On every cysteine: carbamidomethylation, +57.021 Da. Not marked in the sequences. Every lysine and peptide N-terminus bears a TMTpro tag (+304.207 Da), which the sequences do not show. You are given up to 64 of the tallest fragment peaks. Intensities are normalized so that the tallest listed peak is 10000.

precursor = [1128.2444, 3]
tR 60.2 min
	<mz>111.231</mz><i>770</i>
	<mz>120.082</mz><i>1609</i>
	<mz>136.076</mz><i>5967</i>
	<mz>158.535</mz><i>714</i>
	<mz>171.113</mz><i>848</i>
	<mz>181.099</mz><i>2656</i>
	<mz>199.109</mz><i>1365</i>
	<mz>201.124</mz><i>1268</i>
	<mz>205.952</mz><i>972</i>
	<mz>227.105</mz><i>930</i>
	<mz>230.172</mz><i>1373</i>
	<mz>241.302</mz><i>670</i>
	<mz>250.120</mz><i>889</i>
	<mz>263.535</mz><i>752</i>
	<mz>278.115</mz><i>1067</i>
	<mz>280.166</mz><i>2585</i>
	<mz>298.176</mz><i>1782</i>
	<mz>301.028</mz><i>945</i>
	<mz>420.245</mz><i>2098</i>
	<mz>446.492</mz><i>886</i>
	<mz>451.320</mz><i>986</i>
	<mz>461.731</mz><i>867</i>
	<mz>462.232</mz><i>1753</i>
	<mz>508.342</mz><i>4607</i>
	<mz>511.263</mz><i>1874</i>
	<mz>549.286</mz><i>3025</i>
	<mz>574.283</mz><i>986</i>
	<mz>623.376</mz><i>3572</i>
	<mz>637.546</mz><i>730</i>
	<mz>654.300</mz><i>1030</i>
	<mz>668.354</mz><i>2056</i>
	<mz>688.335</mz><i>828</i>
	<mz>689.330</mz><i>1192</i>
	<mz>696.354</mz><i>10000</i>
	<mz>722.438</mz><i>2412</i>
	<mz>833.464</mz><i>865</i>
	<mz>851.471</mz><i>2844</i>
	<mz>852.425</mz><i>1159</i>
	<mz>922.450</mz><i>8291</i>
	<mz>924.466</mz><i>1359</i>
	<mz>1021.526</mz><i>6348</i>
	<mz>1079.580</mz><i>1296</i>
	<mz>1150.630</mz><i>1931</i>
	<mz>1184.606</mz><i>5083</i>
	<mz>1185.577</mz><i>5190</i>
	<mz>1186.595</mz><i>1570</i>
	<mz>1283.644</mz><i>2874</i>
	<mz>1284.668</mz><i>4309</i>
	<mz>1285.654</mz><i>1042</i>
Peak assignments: y1 (451.320), y2 (508.342), y3 (623.376), y4 (722.438), y5 (851.471), y7 (1079.580), y8 (1150.630), b1 (420.245), b2 (549.286), b3 (696.354), b5 (922.450), b6 (1021.526), b8 (1283.644), y5-H2O (833.464), a3 (668.354), internal-VA (171.113), internal-PT-H2O (181.099), internal-PT (199.109), internal-TV (201.124), internal-PE (227.105), internal-NY-CO (250.120), internal-NY (278.115), internal-VPT-H2O (280.166), internal-VPT (298.176), internal-PTVFEN (688.335), F immonium (120.082), Y immonium (136.076)
Likeliest peptide: DEFPEVYVPTVFENYVADIEVDGK - 90%
Modifications: only the fixed ones | Calculated monoisotopic mass: 3381.7154 Da | Error: -1.2 ppm | Bond coverage: 13 of 23 | From protein: Rho-related GTP-binding protein RhoB (Rhob, P62746) | Residues: 28-51 | Organism: Mus musculus | Order not fixed by the main ion series: P4-E5, Y7-V8, P9-V16, D18-I19

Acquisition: The sample is from Mus musculus. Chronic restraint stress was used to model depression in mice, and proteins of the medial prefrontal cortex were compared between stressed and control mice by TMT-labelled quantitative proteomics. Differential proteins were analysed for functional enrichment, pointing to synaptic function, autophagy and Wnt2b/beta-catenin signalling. Conditions of this sample: material: medial prefrontal cortex. Digestion enzyme: trypsin. Acquisition was done on Orbitrap Fusion Lumos.